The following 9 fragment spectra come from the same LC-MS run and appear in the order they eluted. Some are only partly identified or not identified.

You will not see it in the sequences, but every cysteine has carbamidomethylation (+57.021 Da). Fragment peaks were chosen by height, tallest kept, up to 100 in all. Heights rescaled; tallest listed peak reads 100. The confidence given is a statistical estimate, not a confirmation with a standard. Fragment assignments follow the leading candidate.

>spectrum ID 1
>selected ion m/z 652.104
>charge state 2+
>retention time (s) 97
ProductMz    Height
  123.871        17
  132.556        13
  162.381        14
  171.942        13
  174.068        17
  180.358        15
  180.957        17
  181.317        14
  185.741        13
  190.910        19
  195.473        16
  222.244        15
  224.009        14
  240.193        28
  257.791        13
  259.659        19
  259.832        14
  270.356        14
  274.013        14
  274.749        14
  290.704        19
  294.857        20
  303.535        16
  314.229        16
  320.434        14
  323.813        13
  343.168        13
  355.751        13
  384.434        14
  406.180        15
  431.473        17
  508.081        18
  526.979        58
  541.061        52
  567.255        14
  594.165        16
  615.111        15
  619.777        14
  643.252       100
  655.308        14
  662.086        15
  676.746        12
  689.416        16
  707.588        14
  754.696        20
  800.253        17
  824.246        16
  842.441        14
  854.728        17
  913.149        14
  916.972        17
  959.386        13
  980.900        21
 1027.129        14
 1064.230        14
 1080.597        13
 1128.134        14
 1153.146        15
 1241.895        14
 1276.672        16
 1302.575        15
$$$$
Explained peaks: no ion series assigned
Top candidate: unassigned

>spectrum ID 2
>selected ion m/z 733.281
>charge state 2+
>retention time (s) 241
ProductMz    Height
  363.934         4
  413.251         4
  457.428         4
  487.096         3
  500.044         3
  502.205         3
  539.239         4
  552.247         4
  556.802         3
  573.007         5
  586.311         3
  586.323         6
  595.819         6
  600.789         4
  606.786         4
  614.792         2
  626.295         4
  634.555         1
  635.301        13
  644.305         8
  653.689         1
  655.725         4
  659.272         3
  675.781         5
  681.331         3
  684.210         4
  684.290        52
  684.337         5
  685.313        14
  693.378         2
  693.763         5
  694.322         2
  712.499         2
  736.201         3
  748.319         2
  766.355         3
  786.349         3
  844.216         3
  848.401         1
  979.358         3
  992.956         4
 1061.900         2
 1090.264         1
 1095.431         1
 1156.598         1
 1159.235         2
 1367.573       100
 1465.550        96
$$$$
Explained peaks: no ion series assigned
Top candidate: no confident match

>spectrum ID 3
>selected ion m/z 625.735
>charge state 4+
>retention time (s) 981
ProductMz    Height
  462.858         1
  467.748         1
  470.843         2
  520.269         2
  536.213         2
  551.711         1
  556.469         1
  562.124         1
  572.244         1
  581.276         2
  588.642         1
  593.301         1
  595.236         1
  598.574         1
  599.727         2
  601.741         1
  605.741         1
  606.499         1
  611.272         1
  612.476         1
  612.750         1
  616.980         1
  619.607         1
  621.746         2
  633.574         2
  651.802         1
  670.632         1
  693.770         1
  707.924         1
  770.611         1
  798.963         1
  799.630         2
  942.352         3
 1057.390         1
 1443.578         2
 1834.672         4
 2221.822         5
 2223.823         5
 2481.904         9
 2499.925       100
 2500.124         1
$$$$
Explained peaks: 462.858 [y11 3+]; 536.213 [y13 3+]; 595.236 [b14 3+]; 633.574 [b15 3+]; 693.770 [y11 2+]; 1057.390 [y8-H2O]; 1443.578 [y12]; 2221.822 [y17]; 2499.925 [p]
Top candidate: DYTY[Phospho]RDYGHSSSRDDY[Phospho]PSR
ID confidence: less likely, 25%
Lower-ranked matches: DYTYRDY[Phospho]GHSSSRDDY[Phospho]PSR (less likely, 20%); DY[Phospho]TYRDYGHSSSRDDY[Phospho]PSR (less likely, 20%); none of these (less likely, 35%)
The doubt is over which residue is modified.

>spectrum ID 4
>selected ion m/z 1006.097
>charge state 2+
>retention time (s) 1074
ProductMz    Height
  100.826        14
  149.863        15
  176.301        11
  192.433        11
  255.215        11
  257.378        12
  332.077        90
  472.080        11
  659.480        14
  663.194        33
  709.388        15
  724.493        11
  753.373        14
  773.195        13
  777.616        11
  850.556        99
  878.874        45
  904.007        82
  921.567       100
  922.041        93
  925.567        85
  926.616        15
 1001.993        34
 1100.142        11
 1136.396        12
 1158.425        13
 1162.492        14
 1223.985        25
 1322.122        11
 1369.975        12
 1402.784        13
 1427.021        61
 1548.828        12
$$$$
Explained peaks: no ion series assigned
Top candidate: unidentified

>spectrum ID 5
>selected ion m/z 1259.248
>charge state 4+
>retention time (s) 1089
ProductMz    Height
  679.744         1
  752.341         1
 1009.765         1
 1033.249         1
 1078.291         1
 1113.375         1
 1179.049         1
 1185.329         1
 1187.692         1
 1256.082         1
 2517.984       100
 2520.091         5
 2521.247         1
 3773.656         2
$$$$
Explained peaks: no ion series assigned
Top candidate: no reliable match

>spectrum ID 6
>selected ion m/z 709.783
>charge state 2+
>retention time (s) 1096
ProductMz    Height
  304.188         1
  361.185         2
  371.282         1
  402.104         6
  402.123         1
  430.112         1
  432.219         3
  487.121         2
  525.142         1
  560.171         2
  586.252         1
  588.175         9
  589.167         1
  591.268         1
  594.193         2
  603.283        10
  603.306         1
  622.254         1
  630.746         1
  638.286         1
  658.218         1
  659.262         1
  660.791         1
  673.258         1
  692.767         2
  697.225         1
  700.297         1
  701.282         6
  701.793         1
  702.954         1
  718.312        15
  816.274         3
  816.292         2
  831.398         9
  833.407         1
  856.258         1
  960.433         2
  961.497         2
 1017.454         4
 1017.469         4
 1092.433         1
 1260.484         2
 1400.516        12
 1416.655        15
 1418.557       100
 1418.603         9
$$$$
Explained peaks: no ion series assigned
Top candidate: unknown

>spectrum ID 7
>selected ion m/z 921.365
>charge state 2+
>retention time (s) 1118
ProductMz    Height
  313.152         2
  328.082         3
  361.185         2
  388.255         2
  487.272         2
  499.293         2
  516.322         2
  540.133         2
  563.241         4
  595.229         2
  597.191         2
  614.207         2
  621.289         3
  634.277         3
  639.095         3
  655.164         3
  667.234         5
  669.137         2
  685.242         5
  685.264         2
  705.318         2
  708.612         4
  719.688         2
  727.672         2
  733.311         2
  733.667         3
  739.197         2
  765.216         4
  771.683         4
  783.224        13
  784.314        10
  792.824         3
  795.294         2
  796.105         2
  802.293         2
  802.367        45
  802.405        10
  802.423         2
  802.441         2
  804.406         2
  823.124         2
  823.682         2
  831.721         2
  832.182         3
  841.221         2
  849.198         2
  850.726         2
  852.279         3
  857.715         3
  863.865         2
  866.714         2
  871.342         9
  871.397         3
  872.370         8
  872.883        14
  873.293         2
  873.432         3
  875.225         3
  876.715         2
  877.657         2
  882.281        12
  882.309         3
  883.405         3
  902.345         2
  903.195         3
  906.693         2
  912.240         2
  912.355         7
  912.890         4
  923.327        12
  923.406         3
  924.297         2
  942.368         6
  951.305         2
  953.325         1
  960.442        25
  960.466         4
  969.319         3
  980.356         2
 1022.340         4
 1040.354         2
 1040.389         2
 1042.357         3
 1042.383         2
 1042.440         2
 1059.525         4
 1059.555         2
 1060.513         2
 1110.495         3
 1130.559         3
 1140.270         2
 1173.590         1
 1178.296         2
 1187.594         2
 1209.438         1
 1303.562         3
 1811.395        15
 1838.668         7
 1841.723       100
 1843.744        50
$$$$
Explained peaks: no ion series assigned
Top candidate: unassigned

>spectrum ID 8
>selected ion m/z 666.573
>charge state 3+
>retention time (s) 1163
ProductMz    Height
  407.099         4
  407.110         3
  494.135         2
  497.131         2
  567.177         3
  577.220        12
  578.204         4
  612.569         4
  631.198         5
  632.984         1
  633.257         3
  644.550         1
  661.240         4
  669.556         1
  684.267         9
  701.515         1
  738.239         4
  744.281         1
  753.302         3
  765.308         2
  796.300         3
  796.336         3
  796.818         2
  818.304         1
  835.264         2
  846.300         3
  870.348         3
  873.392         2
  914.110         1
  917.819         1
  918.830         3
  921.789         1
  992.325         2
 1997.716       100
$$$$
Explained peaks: 407.099 [b2]; 494.135 [b3]; 577.220 [y8 2+]; 631.198 [b4]; 684.267 [y10 2+]; 744.281 [y11-NH3 2+]; 796.300 [y12 2+]; 917.819 [y13 2+]; 1997.716 [p]
Top candidate: YY[Phospho]SHVDYRDY[Phospho]DEGR
ID confidence: about even, 50%
Lower-ranked matches: YY[Phospho]SHVDY[Phospho]RDYDEGR (less likely, 25%); Y[Phospho]YSHVDYRDY[Phospho]DEGR (less likely, 10%); none of these (less likely, 15%)
The doubt is over which residue is modified.
Taxon: Homo sapiens

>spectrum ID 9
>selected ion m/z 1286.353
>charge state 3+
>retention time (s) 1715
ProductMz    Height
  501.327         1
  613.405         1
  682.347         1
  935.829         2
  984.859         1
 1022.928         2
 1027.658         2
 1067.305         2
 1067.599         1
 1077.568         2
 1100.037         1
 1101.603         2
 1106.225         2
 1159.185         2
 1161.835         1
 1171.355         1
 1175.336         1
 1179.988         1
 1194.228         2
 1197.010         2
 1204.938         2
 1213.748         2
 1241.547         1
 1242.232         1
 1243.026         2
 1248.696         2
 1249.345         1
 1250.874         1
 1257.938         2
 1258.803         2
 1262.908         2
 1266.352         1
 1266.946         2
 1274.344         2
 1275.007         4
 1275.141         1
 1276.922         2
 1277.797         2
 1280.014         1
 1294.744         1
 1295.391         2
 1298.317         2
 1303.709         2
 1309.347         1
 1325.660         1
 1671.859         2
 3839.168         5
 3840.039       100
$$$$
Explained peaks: no ion series assigned
Top candidate: no reliable match

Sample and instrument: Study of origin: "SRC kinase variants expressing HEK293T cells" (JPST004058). Sample from Homo sapiens. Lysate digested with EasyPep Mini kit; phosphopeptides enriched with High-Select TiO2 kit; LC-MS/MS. The peptides come from proteins digested with trypsin.